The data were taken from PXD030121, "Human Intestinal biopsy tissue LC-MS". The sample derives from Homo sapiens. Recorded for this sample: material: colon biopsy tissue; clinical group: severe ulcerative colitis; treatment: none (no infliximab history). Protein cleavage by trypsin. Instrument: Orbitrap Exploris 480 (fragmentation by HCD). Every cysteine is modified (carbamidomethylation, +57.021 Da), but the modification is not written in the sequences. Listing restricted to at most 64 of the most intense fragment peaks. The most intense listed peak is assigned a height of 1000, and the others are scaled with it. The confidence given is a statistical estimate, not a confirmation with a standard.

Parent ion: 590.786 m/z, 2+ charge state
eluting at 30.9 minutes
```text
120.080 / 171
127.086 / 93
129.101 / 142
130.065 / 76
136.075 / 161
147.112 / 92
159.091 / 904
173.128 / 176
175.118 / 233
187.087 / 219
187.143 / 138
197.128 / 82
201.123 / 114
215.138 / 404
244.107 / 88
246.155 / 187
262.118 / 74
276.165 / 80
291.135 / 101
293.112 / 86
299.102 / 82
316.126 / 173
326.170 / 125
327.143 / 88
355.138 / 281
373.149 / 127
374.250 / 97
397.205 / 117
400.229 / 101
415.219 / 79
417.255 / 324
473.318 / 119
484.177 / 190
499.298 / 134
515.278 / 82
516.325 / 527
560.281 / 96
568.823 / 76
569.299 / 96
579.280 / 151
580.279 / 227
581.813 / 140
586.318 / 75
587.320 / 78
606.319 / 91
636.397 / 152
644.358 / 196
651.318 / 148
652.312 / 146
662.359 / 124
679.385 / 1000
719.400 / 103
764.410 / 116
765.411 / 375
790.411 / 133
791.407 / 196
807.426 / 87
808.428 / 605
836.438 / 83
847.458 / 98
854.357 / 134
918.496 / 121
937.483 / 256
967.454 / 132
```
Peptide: EGWEYVK[+43.0058]AR
Est. probability: 90%
Chemical formula: C53H77N15O16 | Cleavages seen: 6 of 8 | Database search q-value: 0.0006 | Protein match: MICOS complex subunit MIC13 (MICOS13, Q5XKP0) | Residues the ladder does not order: E1-W3
Interpreted peaks: [(136.075, "imm. Y"), (159.091, "imm. W"), (175.118, "y1"), (244.107, "internal GW"), (246.155, "y2"), (293.112, "internal EY"), (316.126, "internal WE"), (355.138, "b3-H2O"), (373.149, "b3"), (400.229, "y3-NH3"), (417.255, "y3"), (484.177, "b4-H2O"), (499.298, "y4-NH3"), (516.325, "y4"), (662.359, "y5-NH3"), (679.385, "y5"), (790.411, "y6-H2O"), (791.407, "y6-NH3"), (808.428, "y6")]